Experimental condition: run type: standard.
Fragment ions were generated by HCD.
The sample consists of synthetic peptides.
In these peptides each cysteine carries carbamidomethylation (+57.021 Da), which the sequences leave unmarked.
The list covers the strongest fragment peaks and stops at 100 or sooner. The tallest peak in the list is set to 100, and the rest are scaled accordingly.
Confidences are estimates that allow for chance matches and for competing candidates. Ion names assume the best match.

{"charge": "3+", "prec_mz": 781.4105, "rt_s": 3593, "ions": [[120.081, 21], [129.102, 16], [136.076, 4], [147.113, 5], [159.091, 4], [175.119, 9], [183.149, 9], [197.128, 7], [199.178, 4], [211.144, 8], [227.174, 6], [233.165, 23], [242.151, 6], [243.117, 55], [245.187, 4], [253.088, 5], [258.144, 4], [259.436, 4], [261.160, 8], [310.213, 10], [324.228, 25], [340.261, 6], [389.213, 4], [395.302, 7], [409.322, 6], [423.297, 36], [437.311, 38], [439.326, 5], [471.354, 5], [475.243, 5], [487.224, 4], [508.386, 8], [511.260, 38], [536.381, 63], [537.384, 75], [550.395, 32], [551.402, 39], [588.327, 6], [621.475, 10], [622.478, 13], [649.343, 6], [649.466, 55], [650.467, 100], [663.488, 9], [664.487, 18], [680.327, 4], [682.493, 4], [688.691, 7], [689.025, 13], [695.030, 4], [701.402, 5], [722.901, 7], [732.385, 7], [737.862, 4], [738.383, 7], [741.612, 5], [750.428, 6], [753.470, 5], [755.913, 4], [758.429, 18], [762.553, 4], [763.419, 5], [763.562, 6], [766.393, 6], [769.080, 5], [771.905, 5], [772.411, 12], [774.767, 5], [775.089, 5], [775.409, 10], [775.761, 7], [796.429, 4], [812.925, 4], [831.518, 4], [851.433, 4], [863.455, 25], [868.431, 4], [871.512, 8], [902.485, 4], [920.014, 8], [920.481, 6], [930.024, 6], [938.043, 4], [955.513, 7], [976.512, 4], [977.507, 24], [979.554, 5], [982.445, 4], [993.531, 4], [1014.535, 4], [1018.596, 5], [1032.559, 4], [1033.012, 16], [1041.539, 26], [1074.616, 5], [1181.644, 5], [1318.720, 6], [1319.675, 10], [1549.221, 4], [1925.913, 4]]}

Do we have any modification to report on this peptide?
None.

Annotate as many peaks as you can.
{"y1+ +R": 175.12, "y3+ +YH": 475.24, "y4+ +I": 588.33, "y5+ +L": 701.40, "y6+ +G": 758.43, "y7+ +I": 871.51, "y8+ +F": 1018.60, "y9+ +Y": 1181.64, "y13++": 812.93, "y14++ +T": 863.46, "y16++ +DI": 977.51, "y17++ +Q": 1041.54, "y18+++ +L": 732.39, "b2+ +FL": 261.16, "b3+ +Q": 389.21, "y17-NH3++": 1033.01, "b4-NH3+": 487.22, "a2+": 233.17, "precursor-H2O+++": 775.41, "immonium F": 120.08, "immonium Y": 136.08}

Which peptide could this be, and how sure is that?
FLQDITDAEKYFIGLIYHR [very high, 99%]